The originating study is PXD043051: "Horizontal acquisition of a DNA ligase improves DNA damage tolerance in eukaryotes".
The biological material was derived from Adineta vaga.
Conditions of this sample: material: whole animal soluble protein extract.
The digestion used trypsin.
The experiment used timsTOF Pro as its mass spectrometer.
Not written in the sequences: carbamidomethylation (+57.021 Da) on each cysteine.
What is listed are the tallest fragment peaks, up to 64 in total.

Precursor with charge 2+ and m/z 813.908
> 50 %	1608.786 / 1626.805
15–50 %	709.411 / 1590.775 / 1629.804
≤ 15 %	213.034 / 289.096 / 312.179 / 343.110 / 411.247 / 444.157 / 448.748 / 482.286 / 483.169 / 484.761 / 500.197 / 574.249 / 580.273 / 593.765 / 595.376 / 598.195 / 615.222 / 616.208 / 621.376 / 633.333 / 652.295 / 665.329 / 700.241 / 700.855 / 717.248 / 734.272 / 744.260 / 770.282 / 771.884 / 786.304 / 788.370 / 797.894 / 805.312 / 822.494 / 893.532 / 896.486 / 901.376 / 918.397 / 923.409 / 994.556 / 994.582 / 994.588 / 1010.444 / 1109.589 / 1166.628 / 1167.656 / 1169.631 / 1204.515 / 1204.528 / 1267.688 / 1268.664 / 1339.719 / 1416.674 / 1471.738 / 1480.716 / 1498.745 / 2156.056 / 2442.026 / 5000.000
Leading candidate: QCATGDTALNLAVHR (confidence 0.99)
Explained intensity: 40%
Backbone bonds with an ion: 12 of 14
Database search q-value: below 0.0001
Neutral mass: 1625.801 Da
Assigned peaks: 1626.805 = precursor+; 709.411 = y_6+; 822.494 = y_7+; 482.286 = y_4+; 893.532 = y_8+; 411.247 = y_3+; 289.096 = b_2+; 312.179 = y_2+; 1498.745 = y_14+; 595.376 = y_5+; 343.110 = b_3-NH3+; 1166.628 = y_11+; 805.312 = b_8+; 444.157 = b_4-NH3+; 1480.716 = y_14-H2O+; 994.582 = y_9+; 615.222 = b_6-H2O+; 918.397 = b_9+; 717.248 = b_7-NH3+; 616.208 = b_6-NH3+; 1267.688 = y_12+; 500.197 = b_5-H2O+; 901.376 = b_9-NH3+; 734.272 = b_7+